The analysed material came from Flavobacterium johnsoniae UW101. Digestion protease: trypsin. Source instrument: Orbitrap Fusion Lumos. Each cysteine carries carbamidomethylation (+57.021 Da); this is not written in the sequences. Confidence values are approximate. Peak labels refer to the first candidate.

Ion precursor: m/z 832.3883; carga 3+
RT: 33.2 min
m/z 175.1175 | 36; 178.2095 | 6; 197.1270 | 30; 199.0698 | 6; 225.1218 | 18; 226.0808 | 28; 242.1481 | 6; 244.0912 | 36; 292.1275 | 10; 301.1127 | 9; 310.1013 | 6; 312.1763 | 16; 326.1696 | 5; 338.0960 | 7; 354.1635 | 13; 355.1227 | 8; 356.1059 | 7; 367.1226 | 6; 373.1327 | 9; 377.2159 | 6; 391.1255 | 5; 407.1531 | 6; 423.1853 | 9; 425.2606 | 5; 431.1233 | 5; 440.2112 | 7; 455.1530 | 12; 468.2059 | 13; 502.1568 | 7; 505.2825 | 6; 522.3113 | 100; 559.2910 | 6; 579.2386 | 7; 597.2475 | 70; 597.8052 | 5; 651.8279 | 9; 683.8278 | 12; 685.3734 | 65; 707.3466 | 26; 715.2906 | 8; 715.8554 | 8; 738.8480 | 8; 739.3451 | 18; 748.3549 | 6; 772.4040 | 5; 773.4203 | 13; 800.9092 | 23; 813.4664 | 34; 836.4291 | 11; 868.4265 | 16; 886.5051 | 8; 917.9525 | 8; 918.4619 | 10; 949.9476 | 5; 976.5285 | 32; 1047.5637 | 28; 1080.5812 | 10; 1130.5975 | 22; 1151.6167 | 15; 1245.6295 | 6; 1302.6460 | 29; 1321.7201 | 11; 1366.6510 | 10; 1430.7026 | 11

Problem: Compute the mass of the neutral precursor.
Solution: With 1.00728 as the proton mass, (m/z − 1.00728) × 3 = 2494.143 Da.

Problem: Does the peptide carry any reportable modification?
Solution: Yes, namely cyclisation to pyroglutamate on the N-terminus and oxidation on M13.

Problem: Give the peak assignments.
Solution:
- y4, 522.3113
- b5, 597.2475
- y5, 685.3734
- int EN, 244.0912
- y1, 175.1175
- y6, 813.4664
- y7, 976.5285
- a2, 197.1270
- y11-CH4SO, 1302.6460
- int EN-H2O, 226.0808
- y8, 1047.5637
- y9-CH4SO, 1130.5975
- y12-NH3(2+), 739.3451
- b2, 225.1218
- y2, 312.1763
- y15(2+), 868.4265
- b4, 468.2059
- b3, 354.1635
- y11(2+), 683.8278
- y12-CH4SO, 1430.7026
- y15-CH4SO(2+), 836.4291
- y11, 1366.6510
- int YAG, 292.1275
- y11-CH4SO(2+), 651.8279
- int ENE, 373.1327
- int QGD, 301.1127
- y12-H2O(2+), 738.8480
- int ENE-H2O, 355.1227
- a4, 440.2112
- b5-H2O, 579.2386
- int NEY, 407.1531
- y4-NH3, 505.2825
- int IQ, 242.1481
- y10-CH4SO, 1245.6295
- int GDM[+15.9949]A, 391.1255
- y9(2+), 597.8052
- y3, 425.2606
- a3, 326.1696

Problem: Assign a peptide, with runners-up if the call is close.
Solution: [-17.0265]-QLENEYAGIQGDM[+15.9949]AYKYPIHR
Conf.: 99%

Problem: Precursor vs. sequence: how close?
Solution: Theoretical m/z = 832.3935, thus error = -6.3 ppm.